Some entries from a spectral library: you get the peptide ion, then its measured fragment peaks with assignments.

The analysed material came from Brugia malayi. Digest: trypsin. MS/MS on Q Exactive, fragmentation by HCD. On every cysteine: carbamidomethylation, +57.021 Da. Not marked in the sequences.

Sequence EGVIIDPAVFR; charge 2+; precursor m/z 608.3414
102.055 4 a1
116.070 3
120.081 17 imm F
129.102 4
136.075 6
141.065 4
141.102 8 int. PA-CO
143.117 4
158.092 6 y1-NH3
159.076 5 a2
169.060 15 b2-H2O
169.097 28 int. PA
173.128 13
175.118 19 y1
185.164 5
187.071 32 b2
190.097 4
199.180 7 int. II-CO
201.123 8
213.086 4 int. DP
219.149 3
227.175 3 int. II
240.133 13
258.144 5 a3
268.128 5 b3-H2O
268.164 12 int. PAV
284.123 5 int. DPA
286.139 22 b3
305.160 8 y2-NH3
322.186 5 y2
330.165 5
353.217 10
371.227 4 a4
381.212 8 b4-H2O
399.223 5 b4
572.316 5 y5-NH3
589.343 100 y5
704.370 23 y6
817.453 25 y7
930.538 16 y8
Reliability: high, 99%

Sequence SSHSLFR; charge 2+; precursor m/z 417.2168
102.055 10
110.071 100 imm H
112.087 6 imm R-NH3
115.087 8
116.071 7
120.081 39 imm F
127.087 7
129.102 15
130.086 7
136.075 10
143.118 6
147.076 7 a2
147.113 7
153.102 6
158.092 14 y1-NH3
173.128 20 int. SL-CO
175.119 39 y1
179.092 8
183.112 7 int. SL-H2O
185.056 11
190.097 10
201.123 11 int. SL
225.098 12 int. SH
231.061 6
246.994 7
276.109 7
305.160 10 y2-NH3
321.179 12 y5-H2O^2+
322.186 6 y2
330.184 26 y5^2+
373.700 5 y6^2+
405.227 6
408.212 7 precursor-H2O^2+
435.271 9 y3
450.230 6
502.279 17
522.302 53 y4
634.350 5
659.360 9 y5
721.383 7
Reliability: high, 99%

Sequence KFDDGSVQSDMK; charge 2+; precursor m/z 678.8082
101.071 6 imm Q
101.107 5 a1
104.053 12 imm M
110.071 7
120.080 30 imm F
129.102 100 y1-H2O
130.086 22 y1-NH3
136.075 6
147.112 31 y1
175.118 6
198.086 5
203.065 4 int. SD
226.118 4
228.133 6 int. VQ
231.060 8 int. DD
231.148 12
242.076 4
258.159 6 b2-H2O
260.141 4 y2-H2O
276.169 5 b2
278.152 43 y2
313.113 7 int. QSD-H2O
331.123 6 int. QSD
339.092 4
357.102 10
373.185 4 b3-H2O
391.195 8 b3
393.178 5 y3
456.170 5
480.210 11 y4
506.221 9 b4
591.240 5 y5-NH3
625.805 7
670.293 10 precursor-NH3^2+
749.340 4 b7
851.387 14 y8
966.416 9 y9
1079.460 14 b10
1081.440 15 y10
1228.511 16 y11
Reliability: high, 99%

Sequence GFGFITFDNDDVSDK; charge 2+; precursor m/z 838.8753
103.054 5
110.071 4
120.080 100 imm F
129.102 12 y1-H2O
130.086 10 y1-NH3
136.075 6
147.112 12 y1
177.101 66 a2
187.107 5 int. VS
197.127 4 int. IT-H2O
205.096 31 b2
215.138 4 int. IT
221.127 12
226.117 4
230.076 9 int. DN
233.164 6
245.163 6
262.117 29 b3
262.138 8 y2
273.158 5
279.147 14
307.142 8
328.076 3
345.102 6 int. DND
349.170 15 y3
363.179 5
364.163 4
381.190 16 a4
409.184 11 b4
448.239 8 y4
460.128 3 int. DNDD
477.246 4
494.273 10 a5
522.267 4 b5
563.264 5 y5
792.331 5 y7
907.360 9 y8
1054.427 14 y9
1155.476 30 y10
1268.561 14 y11
Reliability: high, 99%

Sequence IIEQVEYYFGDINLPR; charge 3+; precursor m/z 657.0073
101.071 6 imm Q
102.055 9 imm E
103.054 7
110.071 33
119.049 9
120.080 100 imm F
129.065 7
129.102 15
136.075 97 imm Y
145.060 7
147.112 7
159.091 28
173.128 8
175.118 15 y1
183.112 10
199.180 14 a2
201.123 13 int. VE-CO
227.174 8 b2
228.133 12 int. QV
229.117 10 int. VE
240.097 11 int. EQ-H2O
255.144 15 y2-NH3
258.107 9 int. EQ
272.171 14 y2
320.123 7 int. FGD
339.165 7
385.254 6 y3
499.296 17 y4
612.379 18 y5
705.312 7
706.314 9
712.384 6 b6
727.404 10 y6
762.357 7
767.403 6 y7-NH3
784.428 32 y7
836.426 9
875.446 9 b7
931.498 14 y8
1038.516 7 b8
Reliability: high, 99%